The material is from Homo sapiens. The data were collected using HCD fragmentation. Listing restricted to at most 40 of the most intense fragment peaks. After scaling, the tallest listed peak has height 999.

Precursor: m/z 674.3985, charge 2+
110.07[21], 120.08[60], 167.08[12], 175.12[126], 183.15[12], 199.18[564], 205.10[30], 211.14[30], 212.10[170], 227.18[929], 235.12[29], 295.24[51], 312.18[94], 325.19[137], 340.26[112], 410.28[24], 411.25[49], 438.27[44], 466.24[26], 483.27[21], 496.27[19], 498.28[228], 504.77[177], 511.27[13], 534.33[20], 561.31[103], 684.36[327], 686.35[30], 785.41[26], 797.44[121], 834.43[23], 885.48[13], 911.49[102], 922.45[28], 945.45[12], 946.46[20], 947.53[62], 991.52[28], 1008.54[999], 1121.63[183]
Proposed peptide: LILPNLWSVHR
Reliability: 99%
Calculated monoisotopic mass: 1346.7823 Da; Cleavages seen: 9 of 10; Species: Homo sapiens; Precursor neutral mass: 1346.782 Da; Stretches of unproven order: none
Interpreted peaks: 1008.54 y8, 227.18 b2, 199.18 a2, 684.36 y5, 498.28 y4, 1121.63 y9, 504.77 y8 2+, 212.10 int(PN), 325.19 int(LPN), 175.12 y1, 797.44 y6, 340.26 b3, 561.31 y9 2+, 911.49 y7, 312.18 y2, 411.25 y3, 438.27 int(ILPN), 211.14 int(LP), 991.52 y8-NH3, 110.07 imm(H), 534.33 b5-NH3, 496.27 y8-NH3 2+, 511.27 int(PNLW), 183.15 int(LP-CO)